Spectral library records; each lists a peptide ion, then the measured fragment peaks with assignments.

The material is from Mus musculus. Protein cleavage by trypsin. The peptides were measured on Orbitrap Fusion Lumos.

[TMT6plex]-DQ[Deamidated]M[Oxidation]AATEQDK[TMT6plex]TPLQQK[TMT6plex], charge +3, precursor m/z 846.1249
110.07 1.3 / 176.16 1.6 / 178.32 9.3 / 230.17 17.5 whole tag / 241.08 1.4 /
247.20 1.0 / 248.18 1.9 / 273.21 2.0 / 317.20 2.3 a(1)+ / 345.20 5.1 b(1)+ /
376.28 5.3 y(1)+ / 388.24 1.6 / 446.25 4.9 a(2)+ / 474.24 5.0 b(2)+ / 504.33 4.3 y(2)+ /
557.28 1.9 b(3)-CH4SO+ / 621.28 1.1 b(3)+ / 628.31 2.6 b(4)-CH4SO+ / 632.39 2.7 y(3)+ / 650.92 10.4 y(7)++ /
699.35 2.7 b(5)-CH4SO+ / 708.94 1.0 / 765.40 2.7 / 772.46 2.4 y(9)++ / 772.97 2.7 y(9)++ isotope /
781.07 1.6 / 788.91 1.1 / 794.41 1.1 / 796.11 1.6 / 796.44 4.5 /
797.43 3.7 / 797.90 1.2 / 800.40 1.5 b(6)-CH4SO+ / 801.92 1.2 / 802.42 2.0 /
810.11 1.1 / 810.45 6.2 / 814.07 1.2 / 815.92 3.2 / 819.12 4.8 /
824.79 19.6 prec-CH4SO+++ / 825.12 100.0 / 834.43 1.1 / 836.98 1.3 y(10)++ / 837.49 2.0 y(10)++ isotope /
840.45 4.0 prec-NH3+++ / 842.53 12.5 y(5)+ / 847.92 1.8 b(11)++ / 887.51 1.3 y(11)++ / 921.49 1.5 /
923.03 1.3 y(12)++ / 929.44 1.5 b(7)-CH4SO+ / 943.58 3.3 y(6)+ / 958.04 1.1 / 958.55 1.8 y(13)++ /
959.05 3.0 y(13)++ isotope / 985.02 1.6 / 1000.57 2.5 / 1017.52 1.0 / 1049.55 1.6 /
1065.09 1.9 / 1122.60 1.8 / 1144.71 1.7 / 1145.19 4.1 / 1146.71 1.1 /
1149.11 1.3 / 1157.62 2.0 / 1158.12 7.7 / 1172.53 4.1 b(9)-CH4SO+ / 1190.12 2.1 /
1236.53 1.1 b(9)+ / 1237.53 1.2 b(9)+ isotope
Reliability: secure

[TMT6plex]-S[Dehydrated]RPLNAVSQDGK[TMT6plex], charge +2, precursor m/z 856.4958
158.14 2.7 / 159.13 2.9 / 173.15 17.4 / 175.16 12.7 / 176.16 25.8 /
178.32 23.4 / 186.15 2.5 / 188.16 6.5 / 209.10 2.7 / 230.17 85.0 whole tag /
247.20 4.1 / 248.18 7.6 / 266.12 2.1 / 299.19 2.8 b(1)+ / 313.24 3.5 /
325.19 2.6 int PLN / 376.28 10.7 y(1)+ / 387.29 3.6 / 396.22 3.2 int PLNA / 402.26 3.2 /
413.27 15.5 / 431.28 3.7 / 432.29 2.5 / 433.30 100.0 y(2)+ / 438.27 8.0 b(2)-NH3+ /
455.29 19.5 b(2)+ / 473.30 3.7 / 513.29 2.8 / 531.30 2.4 y(3)-NH3+ / 548.32 8.3 y(3)+ /
568.37 2.4 / 637.43 2.3 a(4)+ / 640.35 7.4 b(10)++ / 648.40 2.9 b(4)-NH3+ / 658.33 2.3 /
665.43 2.6 b(4)+ / 676.38 5.3 y(4)+ / 682.46 3.9 / 741.91 2.4 / 745.40 3.5 y(5)-H2O+ /
762.45 4.8 b(5)-NH3+ / 763.41 23.4 y(5)+ / 768.92 12.9 / 770.43 12.0 / 777.43 3.7 /
777.93 4.6 / 779.47 3.7 b(5)+ / 784.43 2.8 / 798.45 2.2 / 807.45 7.6 /
822.51 4.4 a(6)+ / 832.98 2.0 / 833.49 12.3 b(6)-NH3+ / 835.48 8.5 / 838.97 3.9 /
839.47 4.4 / 841.49 9.6 / 842.50 28.8 / 847.49 18.2 prec-H2O++ / 847.98 81.0 prec-NH3++ /
850.51 2.7 b(6)+ / 862.48 6.3 y(6)+ / 921.58 7.4 a(7)+ / 932.55 8.4 b(7)-NH3+ / 933.52 6.9 y(7)+ /
939.59 2.4 / 949.58 5.5 b(7)+ / 950.56 3.1 / 1008.61 2.1 a(8)+ / 1019.58 2.1 b(8)-NH3+ /
1030.53 3.9 y(8)-NH3+ / 1036.61 2.4 b(8)+ / 1047.56 5.9 y(8)+ / 1104.54 3.5 / 1107.55 2.8 /
1136.67 4.2 a(9)+ / 1164.67 3.0 b(9)+ / 1181.70 3.4 / 1182.68 3.7 / 1199.70 2.1 /
1207.71 9.8 / 1257.70 22.1 y(10)+ / 1262.67 10.6 b(10)-NH3+ / 1279.69 81.8 b(10)+ / 1297.70 8.2 /
1336.71 3.9 b(11)+ / 1353.74 3.5 / 1354.73 22.3 / 1371.75 12.8 / 1465.80 2.2 /
1482.82 9.9 / 1519.80 3.5 / 1522.81 3.7 / 1526.86 3.0 / 1536.83 14.3 /
1539.84 9.5 / 1553.86 27.3 / 1554.85 36.6 / 1556.86 15.9 / 1557.86 23.2
Reliability: probable

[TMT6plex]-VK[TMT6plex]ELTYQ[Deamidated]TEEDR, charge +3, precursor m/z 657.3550
102.05 6.1 Imm-E / 110.07 18.4 / 112.09 3.6 Imm-R-NH3 / 136.08 4.8 Imm-Y / 158.09 6.4 y(1)-NH3+ /
173.15 3.7 / 175.12 62.5 y(1)+ / 176.16 5.5 / 178.33 10.6 / 213.09 3.8 int Q[Deamidated]T-H2O /
230.17 62.5 whole tag / 231.10 5.3 int Q[Deamidated]T / 241.08 4.1 / 247.20 7.1 / 248.18 12.4 /
251.15 3.7 / 273.12 6.8 y(2)-NH3+ / 273.21 4.2 / 290.15 44.1 y(2)+ / 301.24 9.9 a(1)+ /
317.20 9.1 / 329.24 12.1 b(1)+ / 329.75 4.6 / 334.21 10.1 / 343.21 10.6 /
343.75 8.5 b(2)++ / 356.68 9.8 / 361.19 11.2 / 376.28 25.9 / 384.15 4.0 /
394.28 13.7 / 406.21 6.7 / 408.27 42.7 b(3)++ / 419.19 14.7 y(3)+ / 447.31 18.6 /
450.82 9.5 / 464.82 30.5 b(4)++ / 487.31 3.6 int K[TMT6plex]E / 493.33 5.8 / 501.34 6.7 /
505.32 4.7 / 506.33 4.8 b(5)-H2O++ / 515.34 32.7 b(5)++ / 532.26 9.8 / 548.23 3.8 y(4)+ /
548.36 33.2 / 582.87 8.3 / 596.87 22.9 b(6)++ / 603.40 5.2 / 619.03 6.0 /
625.04 7.7 / 642.68 17.8 / 647.39 11.1 / 649.28 20.8 y(5)+ / 651.35 36.9 prec-H2O+++ /
661.39 52.1 b(7)++ / 667.41 3.8 / 673.41 3.5 / 676.94 5.3 / 685.42 13.1 /
689.91 3.9 / 702.91 12.6 b(8)-H2O++ / 708.93 4.3 / 711.92 24.9 b(8)++ / 712.35 4.5 /
730.36 4.0 / 762.44 6.9 / 767.43 12.4 b(9)-H2O++ / 775.94 4.4 / 776.44 33.9 b(9)++ /
778.32 10.6 y(6)+ / 798.50 4.7 b(3)-NH3+ / 815.54 3.6 b(3)+ / 821.41 20.9 y(11)++ / 826.96 3.8 /
829.42 5.5 / 840.96 30.2 b(10)++ / 870.95 19.0 / 884.96 4.6 / 886.46 4.6 /
889.46 3.6 b(11)-H2O++ / 897.46 3.6 / 897.96 9.6 / 898.47 41.2 b(11)++ / 899.46 8.0 /
906.46 49.1 / 906.96 100.0 / 913.53 7.0 / 928.62 4.0 b(4)+ / 941.38 22.0 y(7)+ /
958.47 8.6 / 1012.60 3.9 / 1029.67 4.2 b(5)+ / 1042.43 20.1 y(8)+ / 1155.52 12.2 y(9)+ /
1164.65 3.6 / 1172.56 10.4 / 1284.56 5.3 y(10)+ / 1285.65 4.2 / 1655.80 4.2
Reliability: secure

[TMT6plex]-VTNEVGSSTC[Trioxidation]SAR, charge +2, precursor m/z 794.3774
112.09 1.3 Imm-R-NH3 / 115.09 1.2 / 116.07 1.6 / 158.09 4.4 y(1)-NH3+ / 173.15 1.9 /
175.12 38.7 y(1)+ / 176.16 1.3 / 178.32 9.8 / 211.12 1.9 / 228.15 1.2 y(2)-H2O+ /
229.13 3.8 y(2)-NH3+ / 230.17 17.6 whole tag / 246.16 100.0 y(2)+ / 272.17 2.5 / 273.21 1.2 /
298.15 1.2 / 301.24 7.5 a(1)+ / 315.18 4.1 y(3)-H2O+ / 315.19 3.2 / 315.26 1.2 /
316.16 2.2 y(3)-NH3+ / 317.20 1.3 / 329.24 16.1 b(1)+ / 333.19 82.6 y(3)+ / 343.25 2.1 /
359.20 4.0 / 376.28 3.1 / 384.20 2.2 / 402.21 2.2 / 430.29 8.5 b(2)+ /
447.31 1.8 / 466.17 2.1 y(4)-H2O+ / 472.30 2.6 / 484.18 10.1 y(4)+ / 485.25 1.2 /
503.26 1.7 / 516.33 1.9 a(3)+ / 526.32 1.3 b(3)-H2O+ / 544.33 10.6 b(3)+ / 562.34 1.8 /
569.37 1.7 / 572.28 1.2 / 573.34 1.3 / 585.23 3.8 y(5)+ / 645.38 13.4 a(4)+ /
672.26 2.2 y(6)+ / 673.33 3.7 / 673.37 43.6 b(4)+ / 702.39 1.4 / 716.33 2.1 /
722.37 1.8 / 723.36 2.7 / 729.38 1.3 / 730.37 1.7 / 730.43 1.9 /
734.34 1.9 / 735.38 1.6 / 736.37 4.3 / 736.86 1.5 / 744.39 12.3 /
744.44 7.2 a(5)+ / 745.37 40.7 / 753.39 18.2 / 754.38 6.8 / 759.29 1.7 y(7)+ /
772.44 31.2 b(5)+ / 786.37 3.3 / 798.30 2.3 y(8)-H2O+ / 816.31 2.2 y(8)+ / 817.41 3.9 /
829.46 15.8 b(6)+ / 888.50 4.9 a(7)+ / 898.48 3.1 b(7)-H2O+ / 916.49 14.5 b(7)+ / 975.53 3.3 a(8)+ /
985.51 6.7 b(8)-H2O+ / 1003.52 11.3 b(8)+ / 1018.44 1.4 / 1042.54 1.6 / 1060.55 2.8 /
1068.55 2.1 / 1076.58 4.8 a(9)+ / 1086.56 9.0 b(9)-H2O+ / 1103.59 1.4 / 1104.57 13.2 b(9)+ /
1129.60 4.2 / 1131.53 2.1 / 1146.52 1.2 / 1147.49 1.4 / 1147.61 19.5 /
1155.58 4.9 / 1173.59 8.6 / 1176.53 3.8 / 1224.60 1.1 / 1232.63 2.3 /
1242.61 2.9 / 1260.63 7.1 / 1331.61 1.7 / 1332.61 2.6 / 1335.62 1.1
Reliability: probable

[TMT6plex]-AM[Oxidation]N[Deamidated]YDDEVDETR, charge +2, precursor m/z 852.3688
158.09 2.9 y(1)-NH3+ / 173.15 2.1 / 175.12 12.7 y(1)+ / 176.16 1.3 / 178.32 33.4 /
230.17 18.9 whole tag / 245.08 1.4 / 248.18 1.9 / 251.10 1.1 / 259.14 4.5 y(2)-NH3+ /
261.43 1.2 / 273.21 6.8 a(1)+ / 273.45 1.0 / 274.22 1.9 / 276.17 23.6 y(2)+ /
301.21 11.8 b(1)+ / 306.21 1.1 / 315.22 1.4 / 350.16 1.6 / 356.25 1.6 /
358.23 1.3 / 359.21 1.7 / 373.52 1.3 / 376.28 4.3 / 384.24 4.4 b(2)-CH4SO+ /
387.20 1.9 y(3)-H2O+ / 401.27 4.1 / 402.25 9.7 / 405.21 20.6 y(3)+ / 427.29 1.5 /
444.28 1.6 / 445.26 5.5 / 448.24 2.7 b(2)+ / 455.69 1.2 / 466.25 4.2 /
473.29 1.7 / 482.66 1.3 / 499.27 37.3 b(3)-CH4SO+ / 499.30 1.9 / 503.21 1.6 y(4)-NH3+ /
520.23 1.3 y(4)+ / 563.27 7.2 b(3)+ / 564.33 2.4 / 617.29 1.1 / 619.30 6.3 y(5)+ /
662.33 1.7 b(4)-CH4SO+ / 673.32 2.9 / 715.85 7.4 / 730.34 1.6 y(6)-H2O+ / 741.32 1.4 /
744.35 1.5 / 747.85 1.5 / 748.35 17.4 y(6)+ / 754.43 15.1 / 777.36 8.1 b(5)-CH4SO+ /
787.40 4.6 / 788.34 1.7 / 793.40 1.8 / 794.41 2.0 / 798.36 1.9 /
803.42 7.0 / 811.36 1.6 / 820.37 100.0 prec-CH4SO++ / 824.35 4.4 / 828.02 1.3 /
830.41 11.5 / 841.36 2.8 b(5)+ / 843.36 3.0 prec-H2O++ / 844.85 5.1 / 863.37 12.8 y(7)+ /
863.43 1.7 / 892.39 10.2 b(6)-CH4SO+ / 956.39 3.9 b(6)+ / 973.61 1.2 / 978.40 2.7 y(8)+ /
1021.43 5.9 b(7)-CH4SO+ / 1033.41 3.3 / 1085.43 4.6 b(7)+ / 1120.50 2.3 b(8)-CH4SO+ / 1123.45 1.6 y(9)-H2O+ /
1141.46 36.5 y(9)+ / 1189.53 1.5 / 1210.48 3.0 / 1235.52 7.0 b(9)-CH4SO+ / 1256.49 3.5 y(10)+ /
1299.52 1.8 b(9)+ / 1339.53 4.5 y(11)-CH4SO+ / 1360.07 1.6 / 1364.56 4.3 b(10)-CH4SO+ / 1388.51 1.3 /
1410.56 1.8 b(10)-H2O+ / 1481.60 1.4 / 1482.60 2.1 / 1484.61 3.8
Reliability: secure